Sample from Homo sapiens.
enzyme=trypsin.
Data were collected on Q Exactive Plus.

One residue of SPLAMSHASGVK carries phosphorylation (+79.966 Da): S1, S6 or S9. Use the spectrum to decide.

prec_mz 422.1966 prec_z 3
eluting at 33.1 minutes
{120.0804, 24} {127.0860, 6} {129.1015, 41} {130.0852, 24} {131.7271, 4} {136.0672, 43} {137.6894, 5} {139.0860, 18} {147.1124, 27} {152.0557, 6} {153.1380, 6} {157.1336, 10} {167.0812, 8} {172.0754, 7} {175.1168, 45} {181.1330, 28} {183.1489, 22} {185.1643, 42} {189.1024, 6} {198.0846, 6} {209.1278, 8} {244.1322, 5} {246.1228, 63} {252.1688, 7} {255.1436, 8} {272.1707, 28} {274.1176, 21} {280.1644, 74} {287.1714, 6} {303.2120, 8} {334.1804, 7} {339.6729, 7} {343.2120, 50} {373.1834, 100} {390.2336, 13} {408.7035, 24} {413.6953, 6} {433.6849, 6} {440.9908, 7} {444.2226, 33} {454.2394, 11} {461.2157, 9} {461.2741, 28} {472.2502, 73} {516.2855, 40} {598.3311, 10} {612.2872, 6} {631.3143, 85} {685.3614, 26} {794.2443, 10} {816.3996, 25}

A modification at S1 accounts for y9^2+ at 444.2226, y7 at 685.3614 and y8 at 816.3996, whereas one at S6 does not. The modification must be on S1, not on S9, to fit y9^2+ at 444.2226, y5 at 461.2741 and y7 at 685.3614. The modification is assigned to S1: S[Phospho]PLAMSHASGVK.

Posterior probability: 99%
Annotated peaks: y1-H2O at 129.1015; y1-NH3 at 130.0852; y1 at 147.1124; b2-H3PO4 at 167.0812; b3-H3PO4 at 280.1644; y7-H2O^2+ at 334.1804; y4 at 390.2336; y8^2+ at 408.7035; y9^2+ at 444.2226; b10-H3PO4^2+ at 461.2157; y5 at 461.2741; y6 at 598.3311; y7 at 685.3614; y8 at 816.3996